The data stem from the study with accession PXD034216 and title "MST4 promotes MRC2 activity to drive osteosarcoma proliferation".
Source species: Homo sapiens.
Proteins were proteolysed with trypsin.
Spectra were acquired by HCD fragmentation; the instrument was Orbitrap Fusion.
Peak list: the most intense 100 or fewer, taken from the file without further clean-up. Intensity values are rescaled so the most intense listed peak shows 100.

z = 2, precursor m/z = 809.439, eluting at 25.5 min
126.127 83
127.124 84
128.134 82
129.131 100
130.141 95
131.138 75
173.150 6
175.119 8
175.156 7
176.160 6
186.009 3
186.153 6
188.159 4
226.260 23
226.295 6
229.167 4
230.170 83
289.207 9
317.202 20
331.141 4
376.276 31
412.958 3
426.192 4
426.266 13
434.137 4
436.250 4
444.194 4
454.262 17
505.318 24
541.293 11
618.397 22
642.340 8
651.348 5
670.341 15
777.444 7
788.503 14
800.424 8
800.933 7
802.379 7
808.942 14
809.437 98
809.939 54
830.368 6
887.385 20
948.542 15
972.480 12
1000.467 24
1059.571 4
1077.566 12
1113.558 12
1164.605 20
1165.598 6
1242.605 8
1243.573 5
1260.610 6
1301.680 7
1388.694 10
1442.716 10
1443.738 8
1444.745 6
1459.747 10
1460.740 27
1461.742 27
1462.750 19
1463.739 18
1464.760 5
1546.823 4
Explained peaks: reporter ion 129.13, parent(2+) 809.44, reporter ion 130.14, reporter ion 127.12, intact tag 230.17, reporter ion 126.13, reporter ion 128.13, reporter ion 131.14, parent(2+) M+1 809.94, y1 376.28, b7 1000.47, y2 505.32, y3 618.40, y8 1164.61, b1 317.20, b6 887.39, b2 454.26, b4 670.34, y6 948.54, y5 788.50, a2 426.27, b8 1113.56, a7 972.48, y7 1077.57, b3 541.29, a1 289.21, y9-H2O(2+) 642.34, parent-H2O(2+) 800.42, b9 1242.61, parent-H2O(2+) M+1 800.93, y9 1301.68, b5 830.37, y9(2+) 651.35, y7-H2O 1059.57, internal-SEC(+57.02)G 434.14, b6(2+) 444.19, internal-C(+57.02)GI 331.14, b2-H2O 436.25
Leading candidate: (+229.16)-SHSEC(+57.02)GIIEK(+229.16)
Confidence in the match: 99%
Mods: a TMT 6/10/11-plex tag on the N-terminus, carbamidomethylation on C5 and a TMT 6/10/11-plex tag on K10 | Share of listed intensity explained: 80% | Cleavages seen: 9 of 9 | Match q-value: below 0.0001 | Source protein: Probable ATP-dependent RNA helicase DDX20 (DDX20, Q9UHI6) | Location: 520-529 | Order not shown by the fragments: none